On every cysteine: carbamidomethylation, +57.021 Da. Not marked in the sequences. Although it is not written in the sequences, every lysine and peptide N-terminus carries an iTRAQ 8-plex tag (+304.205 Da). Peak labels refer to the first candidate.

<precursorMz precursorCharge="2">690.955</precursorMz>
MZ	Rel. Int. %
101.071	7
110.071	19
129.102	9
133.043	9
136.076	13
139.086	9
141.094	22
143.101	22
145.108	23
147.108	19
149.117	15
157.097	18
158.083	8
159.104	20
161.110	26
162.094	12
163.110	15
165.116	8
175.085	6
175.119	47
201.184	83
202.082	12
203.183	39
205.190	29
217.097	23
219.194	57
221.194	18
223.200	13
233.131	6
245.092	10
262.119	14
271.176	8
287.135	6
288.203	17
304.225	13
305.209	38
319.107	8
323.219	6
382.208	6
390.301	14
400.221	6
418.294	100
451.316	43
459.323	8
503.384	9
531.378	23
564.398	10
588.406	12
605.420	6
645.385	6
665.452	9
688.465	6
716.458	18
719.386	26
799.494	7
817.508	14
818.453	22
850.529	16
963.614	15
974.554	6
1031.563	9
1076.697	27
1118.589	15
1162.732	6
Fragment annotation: 451.316 y1+; 564.398 y2+; 665.452 y3+; 850.529 y5+; 963.614 y6+; 418.294 b1+; 531.378 b2+; 588.406 b3+; 716.458 b4+; 817.508 b5+; 799.494 b5-H2O+; 390.301 a1+; 503.384 a2+; 688.465 a4+; 287.135 GQT internal; 400.221 LGQT internal; 101.071 imm Q
Sequences that fit: {"LLGQTIK": 0.99}
Modifications: only the fixed ones
Explained intensity: 27%
Backbone bonds with an ion: 6 of 6
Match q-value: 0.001
Protein: FAD-binding PCMH-type domain-containing protein (PHATR_46664, B5Y3D6)
Position in protein: 472-478
Taxon: Phaeodactylum tricornutum
Neutral mass: 1379.895 Da

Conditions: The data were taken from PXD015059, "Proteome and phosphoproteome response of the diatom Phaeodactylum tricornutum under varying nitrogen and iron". Source species: Phaeodactylum tricornutum. The digestion used trypsin. Which instrument? LTQ Orbitrap Velos.